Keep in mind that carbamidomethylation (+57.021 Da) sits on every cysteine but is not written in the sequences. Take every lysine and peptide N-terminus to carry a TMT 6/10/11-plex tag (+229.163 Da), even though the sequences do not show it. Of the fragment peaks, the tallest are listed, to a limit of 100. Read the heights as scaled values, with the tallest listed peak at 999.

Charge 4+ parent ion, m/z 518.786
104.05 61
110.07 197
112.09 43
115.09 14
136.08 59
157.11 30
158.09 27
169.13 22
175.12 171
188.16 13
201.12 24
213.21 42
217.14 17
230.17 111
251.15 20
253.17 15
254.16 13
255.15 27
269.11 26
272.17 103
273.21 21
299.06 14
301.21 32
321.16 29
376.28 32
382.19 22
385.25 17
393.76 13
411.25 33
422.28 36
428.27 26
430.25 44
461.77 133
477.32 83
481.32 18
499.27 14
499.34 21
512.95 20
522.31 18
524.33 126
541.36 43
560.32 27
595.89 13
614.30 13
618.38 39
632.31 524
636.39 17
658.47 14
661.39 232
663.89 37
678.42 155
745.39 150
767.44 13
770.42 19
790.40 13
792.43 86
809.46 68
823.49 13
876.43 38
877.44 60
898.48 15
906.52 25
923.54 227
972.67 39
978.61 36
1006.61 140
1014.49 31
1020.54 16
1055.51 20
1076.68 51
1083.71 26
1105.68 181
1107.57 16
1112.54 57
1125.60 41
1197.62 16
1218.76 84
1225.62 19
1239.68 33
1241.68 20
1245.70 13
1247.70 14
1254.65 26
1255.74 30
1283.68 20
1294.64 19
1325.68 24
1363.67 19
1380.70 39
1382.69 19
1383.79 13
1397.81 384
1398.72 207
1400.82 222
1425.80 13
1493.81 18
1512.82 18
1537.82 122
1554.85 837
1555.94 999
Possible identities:
- ACEVTHQGLSSPVTK, probability 70%
Measured neutral mass: 2071.115 Da
Ion assignments:
110.07: imm(H)
230.17: cleaved tag
477.32: y2
1112.54: b8
376.28: y1
301.21: b1
273.21: a1
1055.51: b7
1225.62: b9
1294.64: b10-H2O
1197.62: a9
790.40: b5

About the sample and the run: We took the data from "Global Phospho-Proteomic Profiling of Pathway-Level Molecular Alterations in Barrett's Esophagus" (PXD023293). The sample was obtained from Homo sapiens. Sample conditions: material: esophageal biopsy; multiplexed: Barrett's esophagus, paired adjacent normal and non-Barrett's control biopsies. The digesting enzyme was trypsin. Note that the instrument was Q Exactive HF-X. Peaks come from MaxQuant's processed lists, in which most multiply charged fragments are given as 1+.